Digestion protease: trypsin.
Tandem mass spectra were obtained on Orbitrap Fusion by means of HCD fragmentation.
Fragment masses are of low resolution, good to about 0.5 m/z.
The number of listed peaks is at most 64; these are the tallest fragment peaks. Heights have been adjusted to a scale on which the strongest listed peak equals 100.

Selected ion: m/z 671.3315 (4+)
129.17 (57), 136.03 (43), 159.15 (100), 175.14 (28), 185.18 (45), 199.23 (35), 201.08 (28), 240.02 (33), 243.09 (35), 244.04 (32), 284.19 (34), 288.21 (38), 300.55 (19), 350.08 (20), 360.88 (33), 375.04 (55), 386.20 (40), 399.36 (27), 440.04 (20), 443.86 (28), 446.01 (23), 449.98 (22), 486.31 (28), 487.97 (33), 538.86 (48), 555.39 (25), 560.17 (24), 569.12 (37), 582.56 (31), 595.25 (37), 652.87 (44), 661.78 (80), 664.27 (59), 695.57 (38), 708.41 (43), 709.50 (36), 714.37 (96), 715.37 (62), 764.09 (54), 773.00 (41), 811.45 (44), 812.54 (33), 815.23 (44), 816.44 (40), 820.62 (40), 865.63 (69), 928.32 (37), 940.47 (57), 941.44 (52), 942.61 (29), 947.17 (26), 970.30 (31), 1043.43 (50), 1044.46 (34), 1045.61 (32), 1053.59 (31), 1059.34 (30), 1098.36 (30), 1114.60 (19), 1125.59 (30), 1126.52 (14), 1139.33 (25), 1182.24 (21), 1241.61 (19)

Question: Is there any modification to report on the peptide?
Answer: No.

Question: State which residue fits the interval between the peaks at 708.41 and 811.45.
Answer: The residue matching the gap of 103.04 is cysteine (C), residue mass 103.01.

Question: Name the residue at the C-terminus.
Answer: Lysine, symbol K.

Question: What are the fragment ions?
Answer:
- 159.15: a2+
- 714.37: y13++
- 129.17: y1-H2O+
- 940.47: y8+
- 764.09: y14++
- 811.45: y7+
- 708.41: y6+
- 820.62: y15++
- 595.25: y5+
- 284.19: y2+
- 1053.59: y9+
- 555.39: b6-NH3+

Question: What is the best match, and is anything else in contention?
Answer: SVGSLQQDLDLVSSEAIECISSHHK (prob. 99%)

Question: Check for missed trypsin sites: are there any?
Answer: None.